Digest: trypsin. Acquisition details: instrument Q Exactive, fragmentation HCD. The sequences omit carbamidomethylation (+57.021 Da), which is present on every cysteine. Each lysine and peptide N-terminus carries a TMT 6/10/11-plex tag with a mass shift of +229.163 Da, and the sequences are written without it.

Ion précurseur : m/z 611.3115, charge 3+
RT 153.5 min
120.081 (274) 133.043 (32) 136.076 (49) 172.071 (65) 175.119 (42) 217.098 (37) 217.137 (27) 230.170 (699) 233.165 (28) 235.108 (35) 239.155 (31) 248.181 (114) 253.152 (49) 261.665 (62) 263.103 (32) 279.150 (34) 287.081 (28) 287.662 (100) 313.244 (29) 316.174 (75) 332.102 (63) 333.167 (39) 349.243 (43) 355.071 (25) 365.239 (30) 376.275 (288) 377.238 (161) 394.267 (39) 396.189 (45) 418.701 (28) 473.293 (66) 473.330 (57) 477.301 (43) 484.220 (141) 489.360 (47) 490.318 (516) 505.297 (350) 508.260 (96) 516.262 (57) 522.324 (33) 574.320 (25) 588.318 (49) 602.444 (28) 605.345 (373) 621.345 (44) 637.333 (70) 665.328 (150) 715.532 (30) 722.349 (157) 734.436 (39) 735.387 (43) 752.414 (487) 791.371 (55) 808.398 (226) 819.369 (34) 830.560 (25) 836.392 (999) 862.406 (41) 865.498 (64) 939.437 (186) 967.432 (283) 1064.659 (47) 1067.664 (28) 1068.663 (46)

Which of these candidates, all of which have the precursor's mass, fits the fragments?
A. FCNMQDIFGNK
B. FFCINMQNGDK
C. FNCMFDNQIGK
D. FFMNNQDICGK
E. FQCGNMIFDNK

Answer: E, FQCGNMIFDNK. b and y ions matched: 3 for A, 2 for B, 2 for C, 2 for D and 11 for E.

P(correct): 0.99
What each peak is:
120.081 → imm F
133.043 → imm C(cam)
172.071 → internal-GN
230.170 → whole tag
235.108 → internal-FD-CO
263.103 → internal-FD
332.102 → internal-CGN
349.243 → a1
376.275 → y1
377.238 → b1
473.293 → y2-NH3
477.301 → a2
490.318 → y2
505.297 → b2
588.318 → y3-NH3
605.345 → y3
637.333 → a3
665.328 → b3
722.349 → b4
735.387 → y4-NH3
752.414 → y4
808.398 → a5
819.369 → b5-NH3
836.392 → b5
865.498 → y5
939.437 → a6
967.432 → b6